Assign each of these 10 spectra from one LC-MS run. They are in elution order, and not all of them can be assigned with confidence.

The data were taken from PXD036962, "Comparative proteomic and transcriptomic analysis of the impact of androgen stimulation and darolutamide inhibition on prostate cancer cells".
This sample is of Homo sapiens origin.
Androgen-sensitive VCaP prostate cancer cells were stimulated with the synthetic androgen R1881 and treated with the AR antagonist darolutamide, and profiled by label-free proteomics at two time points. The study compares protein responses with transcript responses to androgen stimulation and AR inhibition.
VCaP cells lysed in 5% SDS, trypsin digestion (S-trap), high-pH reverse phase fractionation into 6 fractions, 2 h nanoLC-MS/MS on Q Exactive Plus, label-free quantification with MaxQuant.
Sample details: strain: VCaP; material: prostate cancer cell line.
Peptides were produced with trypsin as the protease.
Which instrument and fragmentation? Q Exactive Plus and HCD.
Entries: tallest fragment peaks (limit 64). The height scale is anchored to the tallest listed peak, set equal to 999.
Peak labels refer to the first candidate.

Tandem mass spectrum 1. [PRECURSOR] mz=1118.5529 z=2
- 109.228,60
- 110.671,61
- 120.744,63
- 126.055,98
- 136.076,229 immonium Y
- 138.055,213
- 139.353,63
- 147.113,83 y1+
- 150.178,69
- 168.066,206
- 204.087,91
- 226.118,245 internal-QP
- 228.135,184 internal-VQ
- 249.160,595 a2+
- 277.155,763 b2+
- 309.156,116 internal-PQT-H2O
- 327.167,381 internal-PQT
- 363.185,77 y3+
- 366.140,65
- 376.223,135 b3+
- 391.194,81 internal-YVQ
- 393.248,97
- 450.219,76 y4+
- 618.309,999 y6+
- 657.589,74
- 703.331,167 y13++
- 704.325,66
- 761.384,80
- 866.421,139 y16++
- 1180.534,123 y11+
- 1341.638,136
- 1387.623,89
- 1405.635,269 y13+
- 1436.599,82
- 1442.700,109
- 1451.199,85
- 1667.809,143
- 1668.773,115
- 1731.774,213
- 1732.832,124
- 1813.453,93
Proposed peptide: IYVQPQTPQSQM(+15.99)SLPASSEK via the M+1 peak
Match confidence: fairly high, 90%
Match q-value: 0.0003; Organism: Homo sapiens

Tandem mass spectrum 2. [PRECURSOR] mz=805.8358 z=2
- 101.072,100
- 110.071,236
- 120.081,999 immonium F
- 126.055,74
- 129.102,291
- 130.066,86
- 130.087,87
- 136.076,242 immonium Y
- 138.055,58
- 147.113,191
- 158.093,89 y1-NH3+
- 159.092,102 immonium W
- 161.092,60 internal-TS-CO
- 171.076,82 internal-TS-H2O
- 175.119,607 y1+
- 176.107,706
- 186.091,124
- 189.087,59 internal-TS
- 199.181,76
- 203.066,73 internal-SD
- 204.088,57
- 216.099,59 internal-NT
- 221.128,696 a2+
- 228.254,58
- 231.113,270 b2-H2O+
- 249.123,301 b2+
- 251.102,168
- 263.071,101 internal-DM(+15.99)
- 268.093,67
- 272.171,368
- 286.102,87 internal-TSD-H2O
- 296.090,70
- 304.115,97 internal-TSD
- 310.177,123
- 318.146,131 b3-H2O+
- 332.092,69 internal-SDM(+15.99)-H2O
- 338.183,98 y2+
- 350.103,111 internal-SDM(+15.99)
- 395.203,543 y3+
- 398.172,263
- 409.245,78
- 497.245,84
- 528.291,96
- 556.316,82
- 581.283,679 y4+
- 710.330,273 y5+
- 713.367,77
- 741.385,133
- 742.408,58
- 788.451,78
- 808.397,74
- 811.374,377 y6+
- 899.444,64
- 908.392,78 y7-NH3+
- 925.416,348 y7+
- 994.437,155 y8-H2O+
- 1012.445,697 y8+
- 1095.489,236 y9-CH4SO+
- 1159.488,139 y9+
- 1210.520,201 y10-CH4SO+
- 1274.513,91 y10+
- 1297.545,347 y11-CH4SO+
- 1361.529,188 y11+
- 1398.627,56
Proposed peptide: FTSDM(+15.99)SNTEWGYR via the M+1 peak
Match confidence: high, 99%
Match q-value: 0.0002; Organism: Homo sapiens

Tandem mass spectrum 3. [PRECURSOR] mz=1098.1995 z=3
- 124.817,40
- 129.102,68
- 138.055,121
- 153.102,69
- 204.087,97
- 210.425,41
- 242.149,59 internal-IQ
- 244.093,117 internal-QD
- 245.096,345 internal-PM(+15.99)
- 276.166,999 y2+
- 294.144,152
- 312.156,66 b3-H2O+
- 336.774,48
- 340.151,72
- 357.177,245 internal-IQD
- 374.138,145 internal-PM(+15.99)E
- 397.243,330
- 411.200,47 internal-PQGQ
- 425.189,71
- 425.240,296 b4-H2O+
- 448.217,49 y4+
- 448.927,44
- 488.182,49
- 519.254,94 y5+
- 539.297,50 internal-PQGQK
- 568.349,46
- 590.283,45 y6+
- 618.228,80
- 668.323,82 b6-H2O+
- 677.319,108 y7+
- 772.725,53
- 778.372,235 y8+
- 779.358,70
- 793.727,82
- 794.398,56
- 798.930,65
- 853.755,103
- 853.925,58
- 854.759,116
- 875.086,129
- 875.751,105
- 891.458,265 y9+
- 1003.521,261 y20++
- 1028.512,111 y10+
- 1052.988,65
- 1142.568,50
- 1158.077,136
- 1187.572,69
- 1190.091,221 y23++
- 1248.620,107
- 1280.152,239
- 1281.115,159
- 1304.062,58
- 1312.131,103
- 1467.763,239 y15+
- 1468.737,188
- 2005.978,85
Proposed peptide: Q(+0.98)TVIQDPMPM(+15.99)EPQGQKPLASAHLTSAAGDTR
Match confidence: low, 50%
Close rivals: QTVIQ(+0.98)DPMPM(+15.99)EPQGQKPLASAHLTSAAGDTR (very low, 25%); QTVIQDPMPM(+15.99)EPQGQKPLASAHLTSAAGDTR via the M+1 peak (very low, 15%)
Organism: Homo sapiens

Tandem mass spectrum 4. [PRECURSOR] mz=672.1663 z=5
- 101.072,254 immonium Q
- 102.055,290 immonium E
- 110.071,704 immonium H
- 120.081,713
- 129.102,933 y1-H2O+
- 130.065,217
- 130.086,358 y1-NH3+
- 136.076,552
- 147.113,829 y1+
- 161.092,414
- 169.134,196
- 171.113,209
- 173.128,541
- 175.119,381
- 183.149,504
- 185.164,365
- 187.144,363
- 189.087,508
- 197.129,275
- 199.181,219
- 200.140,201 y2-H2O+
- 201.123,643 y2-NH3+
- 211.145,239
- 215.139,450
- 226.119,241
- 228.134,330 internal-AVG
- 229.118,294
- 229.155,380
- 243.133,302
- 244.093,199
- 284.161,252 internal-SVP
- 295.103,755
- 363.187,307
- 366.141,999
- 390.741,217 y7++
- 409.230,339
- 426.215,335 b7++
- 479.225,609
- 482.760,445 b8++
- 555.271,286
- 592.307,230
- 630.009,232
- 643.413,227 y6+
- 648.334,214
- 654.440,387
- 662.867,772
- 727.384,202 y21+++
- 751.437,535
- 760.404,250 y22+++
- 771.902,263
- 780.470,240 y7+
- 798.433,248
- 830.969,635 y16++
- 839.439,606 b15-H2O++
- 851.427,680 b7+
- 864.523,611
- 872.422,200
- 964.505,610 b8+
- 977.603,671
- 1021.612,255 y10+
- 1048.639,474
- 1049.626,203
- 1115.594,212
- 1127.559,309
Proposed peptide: KLHDEDLLLVEGM(+15.99)SVPKDEAVGALHLIQAAK via the M+1 peak
Match confidence: fairly high, 90%
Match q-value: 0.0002; Organism: Homo sapiens

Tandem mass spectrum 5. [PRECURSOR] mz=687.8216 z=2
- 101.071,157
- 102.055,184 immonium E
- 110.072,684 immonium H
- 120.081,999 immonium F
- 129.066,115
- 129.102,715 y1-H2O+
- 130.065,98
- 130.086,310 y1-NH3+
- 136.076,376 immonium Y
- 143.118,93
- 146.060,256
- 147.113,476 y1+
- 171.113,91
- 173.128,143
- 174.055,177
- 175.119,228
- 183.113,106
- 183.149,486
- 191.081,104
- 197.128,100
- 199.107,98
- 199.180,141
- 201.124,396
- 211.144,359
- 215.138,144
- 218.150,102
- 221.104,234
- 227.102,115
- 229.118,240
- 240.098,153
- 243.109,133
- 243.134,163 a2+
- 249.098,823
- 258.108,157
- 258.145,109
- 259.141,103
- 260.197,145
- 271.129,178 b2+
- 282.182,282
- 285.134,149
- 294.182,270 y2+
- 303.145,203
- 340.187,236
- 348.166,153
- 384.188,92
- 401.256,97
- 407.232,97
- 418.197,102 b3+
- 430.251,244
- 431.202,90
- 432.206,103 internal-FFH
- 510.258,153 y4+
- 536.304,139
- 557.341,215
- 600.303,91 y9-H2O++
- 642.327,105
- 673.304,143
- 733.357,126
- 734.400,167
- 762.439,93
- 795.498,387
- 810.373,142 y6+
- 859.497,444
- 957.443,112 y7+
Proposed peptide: (+27.99)-EIFFHYSEFK
Match confidence: medium, 70%

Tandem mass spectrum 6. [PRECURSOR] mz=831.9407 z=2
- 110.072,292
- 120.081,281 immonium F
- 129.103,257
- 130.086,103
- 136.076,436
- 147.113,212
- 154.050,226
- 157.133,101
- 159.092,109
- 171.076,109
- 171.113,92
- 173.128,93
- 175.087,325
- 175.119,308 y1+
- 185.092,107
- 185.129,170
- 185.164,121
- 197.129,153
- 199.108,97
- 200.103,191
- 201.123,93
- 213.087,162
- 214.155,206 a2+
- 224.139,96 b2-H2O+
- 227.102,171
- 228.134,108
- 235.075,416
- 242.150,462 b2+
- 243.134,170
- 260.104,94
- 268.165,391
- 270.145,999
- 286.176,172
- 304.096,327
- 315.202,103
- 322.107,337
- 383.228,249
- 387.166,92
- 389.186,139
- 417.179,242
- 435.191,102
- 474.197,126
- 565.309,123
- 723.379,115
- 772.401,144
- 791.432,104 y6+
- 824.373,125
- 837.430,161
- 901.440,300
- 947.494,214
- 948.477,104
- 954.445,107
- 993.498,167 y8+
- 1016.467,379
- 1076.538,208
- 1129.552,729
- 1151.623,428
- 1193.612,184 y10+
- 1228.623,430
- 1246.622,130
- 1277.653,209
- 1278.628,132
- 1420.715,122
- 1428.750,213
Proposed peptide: QIVQ(+0.98)SISDLNEIFR
Match confidence: very low, 35%
Close rivals: QIVQSISDLNEIFR via the M+1 peak (very low, 5%); Q(+0.98)IVQSISDLNEIFR (very low, 5%)

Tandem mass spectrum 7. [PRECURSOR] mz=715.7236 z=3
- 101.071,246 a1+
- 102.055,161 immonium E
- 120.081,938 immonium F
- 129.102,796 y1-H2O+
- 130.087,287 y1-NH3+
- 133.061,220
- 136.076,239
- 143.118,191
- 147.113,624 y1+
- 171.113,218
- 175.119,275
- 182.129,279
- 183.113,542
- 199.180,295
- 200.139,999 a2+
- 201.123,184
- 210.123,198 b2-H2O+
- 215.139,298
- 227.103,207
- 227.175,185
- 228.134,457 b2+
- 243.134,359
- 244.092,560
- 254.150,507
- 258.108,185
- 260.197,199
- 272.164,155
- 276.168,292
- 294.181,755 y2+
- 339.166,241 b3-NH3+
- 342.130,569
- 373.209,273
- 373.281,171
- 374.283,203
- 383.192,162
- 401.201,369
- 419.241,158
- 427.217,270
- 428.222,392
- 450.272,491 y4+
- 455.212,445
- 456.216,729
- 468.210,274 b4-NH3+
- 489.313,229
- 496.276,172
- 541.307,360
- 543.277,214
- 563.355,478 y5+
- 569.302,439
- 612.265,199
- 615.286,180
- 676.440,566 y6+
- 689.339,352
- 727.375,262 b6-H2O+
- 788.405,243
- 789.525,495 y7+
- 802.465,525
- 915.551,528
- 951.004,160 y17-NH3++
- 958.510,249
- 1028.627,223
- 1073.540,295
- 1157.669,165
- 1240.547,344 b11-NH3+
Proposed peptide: QVQEFLKDGD(-18.01)DVIIIGVFK
Match confidence: very low, 15%
Close rivals: QVQEFLKDGDD(-18.01)VIIIGVFK (very low, 15%)

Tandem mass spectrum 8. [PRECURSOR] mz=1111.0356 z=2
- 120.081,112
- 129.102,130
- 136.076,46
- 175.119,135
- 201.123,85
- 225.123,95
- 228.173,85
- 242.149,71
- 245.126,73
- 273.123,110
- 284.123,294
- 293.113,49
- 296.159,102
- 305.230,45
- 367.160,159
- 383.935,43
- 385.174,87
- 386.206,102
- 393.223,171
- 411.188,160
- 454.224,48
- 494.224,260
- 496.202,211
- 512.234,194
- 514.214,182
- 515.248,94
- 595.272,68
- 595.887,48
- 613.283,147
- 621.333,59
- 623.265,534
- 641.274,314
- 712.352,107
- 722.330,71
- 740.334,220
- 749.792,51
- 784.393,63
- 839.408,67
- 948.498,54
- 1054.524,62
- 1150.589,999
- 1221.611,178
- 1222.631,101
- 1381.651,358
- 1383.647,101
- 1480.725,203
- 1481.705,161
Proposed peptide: no peptide assigned

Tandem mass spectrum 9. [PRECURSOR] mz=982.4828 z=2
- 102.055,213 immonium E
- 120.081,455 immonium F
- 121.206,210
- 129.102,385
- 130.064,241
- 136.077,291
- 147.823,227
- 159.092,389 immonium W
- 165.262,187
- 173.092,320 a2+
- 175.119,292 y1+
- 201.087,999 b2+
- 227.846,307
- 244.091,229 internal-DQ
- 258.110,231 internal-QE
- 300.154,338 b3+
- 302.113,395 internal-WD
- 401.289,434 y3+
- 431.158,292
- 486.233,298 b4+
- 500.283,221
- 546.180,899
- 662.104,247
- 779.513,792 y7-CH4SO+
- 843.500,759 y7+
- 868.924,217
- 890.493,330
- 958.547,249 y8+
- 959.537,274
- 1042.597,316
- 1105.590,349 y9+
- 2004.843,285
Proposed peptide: AEVWDQEFDPVM(+15.99)VILR via the M+1 peak
Match confidence: fairly high, 95%
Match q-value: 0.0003; Organism: Homo sapiens

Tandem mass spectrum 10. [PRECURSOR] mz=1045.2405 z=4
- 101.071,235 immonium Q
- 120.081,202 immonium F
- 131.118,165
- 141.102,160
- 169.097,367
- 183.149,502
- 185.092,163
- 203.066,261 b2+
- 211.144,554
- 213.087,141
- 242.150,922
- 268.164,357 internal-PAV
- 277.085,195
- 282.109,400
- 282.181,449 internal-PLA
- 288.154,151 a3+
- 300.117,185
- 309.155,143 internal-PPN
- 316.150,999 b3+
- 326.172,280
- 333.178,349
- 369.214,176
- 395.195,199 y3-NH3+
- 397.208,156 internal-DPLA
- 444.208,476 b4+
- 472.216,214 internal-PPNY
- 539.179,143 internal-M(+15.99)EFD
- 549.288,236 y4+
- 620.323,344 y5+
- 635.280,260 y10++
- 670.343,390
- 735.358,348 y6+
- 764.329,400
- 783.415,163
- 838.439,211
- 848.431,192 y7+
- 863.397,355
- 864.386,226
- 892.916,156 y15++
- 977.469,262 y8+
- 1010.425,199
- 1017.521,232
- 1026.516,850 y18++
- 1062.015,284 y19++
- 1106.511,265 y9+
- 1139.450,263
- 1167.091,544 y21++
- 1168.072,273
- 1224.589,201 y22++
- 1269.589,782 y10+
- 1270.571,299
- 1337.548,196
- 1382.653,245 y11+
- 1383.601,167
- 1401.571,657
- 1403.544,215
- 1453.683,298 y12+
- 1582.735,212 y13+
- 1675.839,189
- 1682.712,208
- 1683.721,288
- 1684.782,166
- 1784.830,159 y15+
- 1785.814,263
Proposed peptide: SDLQPPNYYEVM(+15.99)EFDPLAPAVTTEAIYEEIDAHQHK via the M+1 peak
Match confidence: fairly high, 90%
Close rivals: SDLQPPN(+0.98)YYEVM(+15.99)EFDPLAPAVTTEAIYEEIDAHQHK (very low, 5%)
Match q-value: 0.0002; Organism: Homo sapiens